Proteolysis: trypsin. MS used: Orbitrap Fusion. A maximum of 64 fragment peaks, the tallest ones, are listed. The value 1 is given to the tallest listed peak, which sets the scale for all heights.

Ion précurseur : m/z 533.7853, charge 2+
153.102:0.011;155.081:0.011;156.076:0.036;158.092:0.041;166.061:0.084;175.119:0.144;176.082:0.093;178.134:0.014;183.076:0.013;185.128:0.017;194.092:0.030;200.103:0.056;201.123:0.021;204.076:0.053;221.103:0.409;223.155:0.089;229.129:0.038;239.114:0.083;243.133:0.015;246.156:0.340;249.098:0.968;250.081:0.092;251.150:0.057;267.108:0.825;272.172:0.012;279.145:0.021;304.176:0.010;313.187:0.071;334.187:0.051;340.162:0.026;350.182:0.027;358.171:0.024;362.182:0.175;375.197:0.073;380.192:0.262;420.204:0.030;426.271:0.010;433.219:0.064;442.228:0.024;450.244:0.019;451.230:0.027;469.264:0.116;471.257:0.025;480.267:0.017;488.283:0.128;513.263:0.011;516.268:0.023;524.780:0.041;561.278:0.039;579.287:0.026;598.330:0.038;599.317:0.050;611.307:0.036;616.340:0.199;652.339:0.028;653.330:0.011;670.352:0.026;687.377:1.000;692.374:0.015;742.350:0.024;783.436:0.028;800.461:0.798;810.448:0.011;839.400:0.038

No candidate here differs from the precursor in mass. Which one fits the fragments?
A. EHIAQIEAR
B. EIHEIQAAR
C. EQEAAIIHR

A = EHIAQIEAR. How many b and y ions match? 13 for A, 6 for B and 2 for C.

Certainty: 0.99
What each peak is: y1-NH3 (158.092), y1 (175.119), internal IA (185.128), internal AQ (200.103), internal HI-CO (223.155), y2-NH3 (229.129), a2 (239.114), internal IE (243.133), y2 (246.156), b2-H2O (249.098), internal HI (251.150), b2 (267.108), internal IAQ (313.187), y3-NH3 (358.171), b3-H2O (362.182), y3 (375.197), b3 (380.192), internal IAQI (426.271), b4-H2O (433.219), internal AQIE (442.228), internal HIAQ (450.244), b4 (451.230), y8++ (469.264), y4-NH3 (471.257), y4 (488.283), parent-H2O++ (524.780), b5-H2O (561.278), b5 (579.287), y5-H2O (598.330), y5-NH3 (599.317), y5 (616.340), y6-NH3 (670.352), y6 (687.377), b6 (692.374), y7-NH3 (783.436), y7 (800.461)